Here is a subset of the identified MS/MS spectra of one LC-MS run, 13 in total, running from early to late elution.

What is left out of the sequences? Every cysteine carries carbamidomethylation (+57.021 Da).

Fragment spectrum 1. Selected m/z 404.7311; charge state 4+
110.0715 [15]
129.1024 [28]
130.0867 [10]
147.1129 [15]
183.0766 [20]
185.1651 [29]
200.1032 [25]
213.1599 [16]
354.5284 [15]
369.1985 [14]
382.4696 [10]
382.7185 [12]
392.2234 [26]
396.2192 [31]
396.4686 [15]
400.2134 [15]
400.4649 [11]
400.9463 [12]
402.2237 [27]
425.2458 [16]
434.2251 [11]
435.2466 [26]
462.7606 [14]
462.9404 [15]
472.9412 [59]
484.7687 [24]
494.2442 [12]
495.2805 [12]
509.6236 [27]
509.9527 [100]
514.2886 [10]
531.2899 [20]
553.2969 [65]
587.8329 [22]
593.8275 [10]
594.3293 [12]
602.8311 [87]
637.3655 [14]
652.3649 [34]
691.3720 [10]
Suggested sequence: AQLVVHQRLHTGEK - 99%
Molecular formula: C70H118N24O20
Peak identities: 110.0715 immonium H, 129.1024 y1-H2O, 130.0867 y1-NH3, 147.1129 y1, 183.0766 b2-NH3, 185.1651 int LV-CO, 200.1032 b2, 213.1599 int LV, 369.1985 y9(3+), 402.2237 y10(3+), 434.2251 y4, 435.2466 y11(3+), 472.9412 y12(3+), 484.7687 y8(2+), 553.2969 y9(2+), 593.8275 y10-H2O(2+), 594.3293 y10-H2O(2+) M+1, 602.8311 y10(2+), 652.3649 y11(2+)

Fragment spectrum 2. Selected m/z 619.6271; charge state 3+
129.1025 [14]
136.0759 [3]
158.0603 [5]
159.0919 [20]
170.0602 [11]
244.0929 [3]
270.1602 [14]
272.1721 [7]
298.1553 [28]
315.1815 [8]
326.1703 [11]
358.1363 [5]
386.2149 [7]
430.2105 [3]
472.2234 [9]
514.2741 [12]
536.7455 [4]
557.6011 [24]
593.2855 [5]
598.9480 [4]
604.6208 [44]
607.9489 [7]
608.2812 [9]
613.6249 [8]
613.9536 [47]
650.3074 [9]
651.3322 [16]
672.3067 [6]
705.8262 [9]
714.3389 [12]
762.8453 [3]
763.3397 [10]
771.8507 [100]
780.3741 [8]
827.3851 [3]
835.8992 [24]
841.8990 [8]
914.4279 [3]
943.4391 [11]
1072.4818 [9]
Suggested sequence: WKDQNIEYEHQNPR - 99%
Molecular formula: C81H117N25O26
Peak identities: 136.0759 immonium Y, 159.0919 immonium W, 244.0929 int DQ, 272.1721 y2, 298.1553 b2-NH3, 315.1815 b2, 326.1703 y5(2+), 358.1363 int DQN, 386.2149 y3, 430.2105 b3, 472.2234 y7(2+), 514.2741 y4, 536.7455 y8(2+), 557.6011 y13(3+), 593.2855 y9(2+), 613.6249 parent-H2O(3+), 613.9536 parent-NH3(3+), 650.3074 y10(2+), 651.3322 y5, 672.3067 b5, 705.8262 y11-NH3(2+), 714.3389 y11(2+), 762.8453 y12-H2O(2+), 771.8507 y12(2+), 780.3741 y6, 827.3851 y13-NH3(2+), 835.8992 y13(2+), 943.4391 y7, 1072.4818 y8

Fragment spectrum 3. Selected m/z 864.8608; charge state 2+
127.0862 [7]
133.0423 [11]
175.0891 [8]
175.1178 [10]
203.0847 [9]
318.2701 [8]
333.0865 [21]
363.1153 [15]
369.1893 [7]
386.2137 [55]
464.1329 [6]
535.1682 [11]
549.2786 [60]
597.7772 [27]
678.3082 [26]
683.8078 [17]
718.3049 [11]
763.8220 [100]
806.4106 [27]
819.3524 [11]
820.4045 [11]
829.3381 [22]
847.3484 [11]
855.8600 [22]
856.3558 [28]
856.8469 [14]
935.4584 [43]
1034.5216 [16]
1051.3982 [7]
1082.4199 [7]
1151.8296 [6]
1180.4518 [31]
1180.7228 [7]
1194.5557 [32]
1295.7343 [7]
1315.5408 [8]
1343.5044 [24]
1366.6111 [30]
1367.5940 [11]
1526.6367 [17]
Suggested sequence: AMCGDCVEKEYPNR - 99%
Molecular formula: C69H109N21O25S3
Peak identities: 133.0423 immonium C(cam), 175.0891 a2, 175.1178 y1, 203.0847 b2, 333.0865 int CGD, 363.1153 b3, 369.1893 y3-NH3, 386.2137 y3, 535.1682 b5, 549.2786 y4, 597.7772 y9(2+), 678.3082 y5, 683.8078 y11(2+), 763.8220 y12(2+), 806.4106 y6, 829.3381 y13(2+), 855.8600 parent-H2O(2+), 856.3558 parent-NH3(2+), 935.4584 y7, 1034.5216 y8, 1051.3982 b9, 1180.4518 b10, 1194.5557 y9, 1343.5044 b11, 1366.6111 y11, 1526.6367 y12

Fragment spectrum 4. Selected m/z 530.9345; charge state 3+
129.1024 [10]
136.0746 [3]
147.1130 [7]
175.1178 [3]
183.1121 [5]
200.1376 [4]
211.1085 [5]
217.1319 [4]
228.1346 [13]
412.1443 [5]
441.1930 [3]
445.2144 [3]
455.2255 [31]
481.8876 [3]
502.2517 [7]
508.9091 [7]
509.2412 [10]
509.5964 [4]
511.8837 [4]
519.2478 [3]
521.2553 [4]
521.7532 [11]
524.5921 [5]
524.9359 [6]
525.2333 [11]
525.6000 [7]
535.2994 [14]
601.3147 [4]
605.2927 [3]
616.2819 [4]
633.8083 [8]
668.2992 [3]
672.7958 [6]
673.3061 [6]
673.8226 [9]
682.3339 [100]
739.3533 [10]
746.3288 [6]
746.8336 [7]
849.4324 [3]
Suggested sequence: INPGENGLKSNEYR - 90%
Molecular formula: C67H107N21O24
Peak identities: 136.0746 immonium Y, 175.1178 y1, 200.1376 a2, 211.1085 b2-NH3, 228.1346 b2, 455.2255 y12(3+), 524.9359 parent-H2O(3+), 605.2927 y10(2+), 633.8083 y11(2+), 668.2992 y5, 673.8226 y12-NH3(2+), 682.3339 y12(2+), 739.3533 y13(2+)

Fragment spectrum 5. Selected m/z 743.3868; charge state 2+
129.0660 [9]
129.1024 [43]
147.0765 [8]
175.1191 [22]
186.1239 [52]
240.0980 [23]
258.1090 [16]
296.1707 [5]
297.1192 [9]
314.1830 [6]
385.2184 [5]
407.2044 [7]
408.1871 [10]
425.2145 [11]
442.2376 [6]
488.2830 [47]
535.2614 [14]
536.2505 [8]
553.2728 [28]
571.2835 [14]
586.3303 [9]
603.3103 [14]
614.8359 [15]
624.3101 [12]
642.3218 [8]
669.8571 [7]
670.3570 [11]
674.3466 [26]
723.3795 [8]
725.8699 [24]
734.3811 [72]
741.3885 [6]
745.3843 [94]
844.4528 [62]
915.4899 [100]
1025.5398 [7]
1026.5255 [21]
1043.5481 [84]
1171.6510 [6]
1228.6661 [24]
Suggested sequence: EQGKQAVAADALER - 99%
Molecular formula: C61H104N20O23
Peak identities: 175.1191 y1, 186.1239 int GK, 240.0980 b2-H2O, 258.1090 b2, 297.1192 b3-H2O, 314.1830 int QGK, 385.2184 int GKQA, 425.2145 b4-H2O, 442.2376 b9(2+), 488.2830 y4, 553.2728 b5-H2O, 571.2835 b5, 586.3303 y11(2+), 603.3103 y5, 614.8359 y12(2+), 624.3101 b6-H2O, 642.3218 b6, 669.8571 y13-H2O(2+), 670.3570 y13-NH3(2+), 674.3466 y6, 723.3795 b7-H2O, 734.3811 parent-H2O(2+), 741.3885 b7, 745.3843 y7, 844.4528 y8, 915.4899 y9, 1025.5398 y10-H2O, 1026.5255 y10-NH3, 1043.5481 y10, 1171.6510 y11, 1228.6661 y12

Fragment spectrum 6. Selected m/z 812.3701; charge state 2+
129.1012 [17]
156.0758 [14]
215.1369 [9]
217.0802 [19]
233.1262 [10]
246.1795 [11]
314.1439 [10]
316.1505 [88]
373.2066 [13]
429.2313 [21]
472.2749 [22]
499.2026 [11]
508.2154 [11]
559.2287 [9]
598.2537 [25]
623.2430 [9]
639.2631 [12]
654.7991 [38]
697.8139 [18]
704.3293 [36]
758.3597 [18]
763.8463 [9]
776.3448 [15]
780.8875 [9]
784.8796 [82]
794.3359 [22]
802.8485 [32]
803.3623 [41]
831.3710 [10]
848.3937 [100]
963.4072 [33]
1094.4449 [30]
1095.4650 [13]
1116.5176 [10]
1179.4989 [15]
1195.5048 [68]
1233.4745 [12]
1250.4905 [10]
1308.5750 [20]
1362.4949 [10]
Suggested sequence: TDVITMDPKDNCSK - 99%
Molecular formula: C65H110N18O26S2
Peak identities: 129.1012 y1-H2O, 215.1369 int IT, 217.0802 b2, 316.1505 b3, 429.2313 b4, 508.2154 y4, 598.2537 y10(2+), 623.2430 y5, 654.7991 y11(2+), 704.3293 y12(2+), 776.3448 b7, 803.3623 parent-H2O(2+), 831.3710 y7-NH3, 848.3937 y7, 963.4072 y8, 1094.4449 y9, 1116.5176 b10, 1195.5048 y10, 1308.5750 y11

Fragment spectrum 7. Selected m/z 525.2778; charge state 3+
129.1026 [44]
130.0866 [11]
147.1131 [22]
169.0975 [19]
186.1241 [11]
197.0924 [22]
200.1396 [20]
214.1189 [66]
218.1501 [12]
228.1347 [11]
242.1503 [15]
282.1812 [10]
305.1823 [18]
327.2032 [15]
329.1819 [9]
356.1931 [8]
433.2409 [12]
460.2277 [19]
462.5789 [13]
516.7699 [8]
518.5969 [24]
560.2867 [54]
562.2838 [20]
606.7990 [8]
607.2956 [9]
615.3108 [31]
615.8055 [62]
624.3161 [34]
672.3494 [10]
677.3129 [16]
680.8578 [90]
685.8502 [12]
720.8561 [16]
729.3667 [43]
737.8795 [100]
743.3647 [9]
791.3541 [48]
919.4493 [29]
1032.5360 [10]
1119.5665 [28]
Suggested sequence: VNLQSLKNDEQSAK - 99%
Molecular formula: C65H112N20O25
Peak identities: 129.1026 y1-H2O, 130.0866 y1-NH3, 147.1131 y1, 186.1241 a2, 197.0924 b2-NH3, 200.1396 y2-H2O, 214.1189 b2, 218.1501 y2, 228.1347 int NL, 242.1503 int LQ, 305.1823 y3, 327.2032 b3, 329.1819 int LQS, 356.1931 int NLQ, 433.2409 y4, 460.2277 y8(2+), 516.7699 y9(2+), 560.2867 y10(2+), 562.2838 y5, 615.3108 y11-H2O(2+), 615.8055 y11-NH3(2+), 624.3161 y11(2+), 672.3494 y12-NH3(2+), 677.3129 y6, 680.8578 y12(2+), 729.3667 y13-NH3(2+), 737.8795 y13(2+), 791.3541 y7, 919.4493 y8, 1032.5360 y9, 1119.5665 y10

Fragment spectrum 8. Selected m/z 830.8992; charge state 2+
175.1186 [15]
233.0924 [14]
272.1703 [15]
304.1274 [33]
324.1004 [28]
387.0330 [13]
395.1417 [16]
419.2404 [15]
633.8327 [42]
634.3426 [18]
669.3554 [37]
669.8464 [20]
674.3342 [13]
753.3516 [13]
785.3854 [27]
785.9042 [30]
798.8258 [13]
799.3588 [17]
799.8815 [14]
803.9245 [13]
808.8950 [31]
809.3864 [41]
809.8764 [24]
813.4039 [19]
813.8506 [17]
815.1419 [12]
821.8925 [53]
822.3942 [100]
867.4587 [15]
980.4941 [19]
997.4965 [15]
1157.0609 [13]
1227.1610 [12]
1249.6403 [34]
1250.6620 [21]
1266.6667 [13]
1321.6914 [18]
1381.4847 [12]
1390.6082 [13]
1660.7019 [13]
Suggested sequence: YCAPTAYTASRFPR - 90%
Molecular formula: C74H109N21O21S
Peak identities: 175.1186 y1, 272.1703 y2, 324.1004 b2, 395.1417 b3, 419.2404 y3, 633.8327 y11(2+), 669.3554 y12(2+), 821.8925 parent-H2O(2+), 822.3942 parent-NH3(2+), 980.4941 y8-NH3, 1249.6403 y11-NH3, 1266.6667 y11

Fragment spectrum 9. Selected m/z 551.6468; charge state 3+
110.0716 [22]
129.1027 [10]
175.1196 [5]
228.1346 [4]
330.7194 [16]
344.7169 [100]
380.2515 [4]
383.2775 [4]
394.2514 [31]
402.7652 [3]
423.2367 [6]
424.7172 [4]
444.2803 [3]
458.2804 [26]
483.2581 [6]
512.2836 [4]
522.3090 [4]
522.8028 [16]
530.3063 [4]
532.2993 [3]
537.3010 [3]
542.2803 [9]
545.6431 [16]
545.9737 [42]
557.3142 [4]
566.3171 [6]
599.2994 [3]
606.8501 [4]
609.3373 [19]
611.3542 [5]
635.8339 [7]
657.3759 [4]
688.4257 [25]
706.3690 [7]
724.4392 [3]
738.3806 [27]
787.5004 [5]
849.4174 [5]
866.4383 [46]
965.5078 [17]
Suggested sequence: RLLPAHVQESVTFR - 99%
Molecular formula: C74H121N23O20
Peak identities: 110.0716 immonium H, 175.1196 y1, 228.1346 int VQ, 344.7169 b6(2+), 383.2775 b3, 394.2514 b7(2+), 423.2367 y3, 424.7172 y7-H2O(2+), 458.2804 b8(2+), 483.2581 y8(2+), 522.3090 y4, 522.8028 b9(2+), 545.6431 parent-H2O(3+), 545.9737 parent-NH3(3+), 557.3142 b10-H2O(2+), 566.3171 b10(2+), 606.8501 b11-H2O(2+), 609.3373 y5, 635.8339 y11(2+), 657.3759 b12-H2O(2+), 688.4257 b6, 738.3806 y6, 787.5004 b7, 849.4174 y7-NH3, 866.4383 y7, 965.5078 y8

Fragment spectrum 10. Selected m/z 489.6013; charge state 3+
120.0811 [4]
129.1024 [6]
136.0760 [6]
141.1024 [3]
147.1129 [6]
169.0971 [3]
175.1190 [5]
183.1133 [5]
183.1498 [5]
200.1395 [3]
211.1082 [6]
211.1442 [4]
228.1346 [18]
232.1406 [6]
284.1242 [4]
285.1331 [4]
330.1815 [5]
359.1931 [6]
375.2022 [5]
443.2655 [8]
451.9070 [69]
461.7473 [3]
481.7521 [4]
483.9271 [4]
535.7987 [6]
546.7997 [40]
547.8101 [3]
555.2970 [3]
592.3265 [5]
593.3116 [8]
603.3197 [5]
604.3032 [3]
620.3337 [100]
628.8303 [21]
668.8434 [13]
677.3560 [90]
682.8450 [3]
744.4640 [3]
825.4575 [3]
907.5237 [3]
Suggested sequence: LPADYYNEKLLK - 99%
Molecular formula: C69H107N15O20
Peak identities: 129.1024 y1-H2O, 136.0760 immonium Y, 147.1129 y1, 183.1498 a2, 211.1442 b2, 284.1242 int PAD, 451.9070 y11(3+), 483.9271 parent-NH3(3+), 535.7987 y8(2+), 593.3116 y9(2+), 604.3032 b10(2+), 628.8303 y10(2+), 668.8434 y11-NH3(2+), 677.3560 y11(2+), 744.4640 y6, 907.5237 y7

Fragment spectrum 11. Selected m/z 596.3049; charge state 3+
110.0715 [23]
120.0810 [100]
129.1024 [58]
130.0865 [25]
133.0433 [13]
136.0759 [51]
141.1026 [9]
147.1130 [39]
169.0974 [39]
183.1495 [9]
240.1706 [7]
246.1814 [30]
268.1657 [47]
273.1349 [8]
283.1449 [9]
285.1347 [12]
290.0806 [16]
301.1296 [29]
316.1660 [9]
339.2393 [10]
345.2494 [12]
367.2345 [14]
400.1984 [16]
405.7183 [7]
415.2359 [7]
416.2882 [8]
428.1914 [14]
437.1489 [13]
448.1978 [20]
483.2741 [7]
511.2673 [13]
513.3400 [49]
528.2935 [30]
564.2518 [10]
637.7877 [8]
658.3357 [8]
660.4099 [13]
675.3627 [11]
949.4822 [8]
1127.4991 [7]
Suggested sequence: KVYHFYCEFPAVVK - 99%
Molecular formula: C87H123N19O20S
Peak identities: 110.0715 immonium H, 120.0810 immonium F, 129.1024 y1-H2O, 130.0865 y1-NH3, 133.0433 immonium C(cam), 136.0759 immonium Y, 141.1026 int PA-CO, 147.1130 y1, 169.0974 int PA, 246.1814 y2, 268.1657 int PAV, 273.1349 int YH-CO, 285.1347 int HF, 290.0806 int CE, 301.1296 int YH, 316.1660 int FPA, 345.2494 y3, 367.2345 int PAVV, 400.1984 int VYH, 415.2359 int FPAV, 416.2882 y4, 437.1489 int CEF, 448.1978 int YHF, 511.2673 b4-NH3, 513.3400 y5, 528.2935 b4, 564.2518 b8(2+), 637.7877 b9(2+), 658.3357 b5-NH3, 660.4099 y6, 675.3627 b5, 949.4822 y8, 1127.4991 b8

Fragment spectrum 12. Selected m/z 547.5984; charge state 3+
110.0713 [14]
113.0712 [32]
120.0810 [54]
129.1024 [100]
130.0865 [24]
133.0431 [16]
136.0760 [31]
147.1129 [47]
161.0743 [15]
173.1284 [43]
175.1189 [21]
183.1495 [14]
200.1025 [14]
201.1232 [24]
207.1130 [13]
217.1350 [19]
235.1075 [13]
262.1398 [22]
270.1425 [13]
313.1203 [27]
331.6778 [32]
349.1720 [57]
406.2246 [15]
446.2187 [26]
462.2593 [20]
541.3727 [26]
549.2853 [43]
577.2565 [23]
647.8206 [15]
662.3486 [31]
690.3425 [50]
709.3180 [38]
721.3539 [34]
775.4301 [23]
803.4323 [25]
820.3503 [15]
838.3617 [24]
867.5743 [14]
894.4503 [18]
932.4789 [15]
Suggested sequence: GMTRMLLECSLSDK - 99%
Molecular formula: C66H117N19O23S3
Peak identities: 129.1024 y1-H2O, 130.0865 y1-NH3, 133.0431 immonium C(cam), 147.1129 y1, 161.0743 a2, 173.1284 int SL-CO, 201.1232 int SL, 262.1398 y2, 349.1720 y3, 446.2187 b4, 462.2593 y4, 549.2853 y5, 577.2565 b5, 662.3486 a6, 690.3425 b6, 709.3180 y6, 775.4301 a7, 803.4323 b7, 820.3503 y7-H2O, 838.3617 y7

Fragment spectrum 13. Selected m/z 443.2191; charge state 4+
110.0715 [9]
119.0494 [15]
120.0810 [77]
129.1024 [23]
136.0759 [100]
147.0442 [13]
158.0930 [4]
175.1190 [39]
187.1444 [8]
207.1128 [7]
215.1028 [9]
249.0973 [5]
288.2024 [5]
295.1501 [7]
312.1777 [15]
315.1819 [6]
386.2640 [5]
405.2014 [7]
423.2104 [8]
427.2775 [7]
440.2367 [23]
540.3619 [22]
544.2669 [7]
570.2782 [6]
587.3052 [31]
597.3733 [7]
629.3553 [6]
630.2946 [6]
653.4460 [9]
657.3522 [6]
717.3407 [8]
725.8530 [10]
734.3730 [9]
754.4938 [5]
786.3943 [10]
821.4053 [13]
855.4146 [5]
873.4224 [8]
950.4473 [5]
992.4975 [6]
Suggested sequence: YGVCRALESFFQHR - 99%
Molecular formula: C79H116N24O21S
Peak identities: 110.0715 immonium H, 120.0810 immonium F, 136.0759 immonium Y, 158.0930 y1-NH3, 175.1190 y1, 295.1501 y2-NH3, 312.1777 y2, 423.2104 y3-NH3, 440.2367 y3, 570.2782 y4-NH3, 587.3052 y4, 717.3407 y5-NH3, 725.8530 y11(2+), 734.3730 y5, 821.4053 y6, 950.4473 y7

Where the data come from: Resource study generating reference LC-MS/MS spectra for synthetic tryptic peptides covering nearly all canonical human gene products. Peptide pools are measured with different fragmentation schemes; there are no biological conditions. Peptide fragmentation: HCD. No biological sample was used; the peptides were synthesised.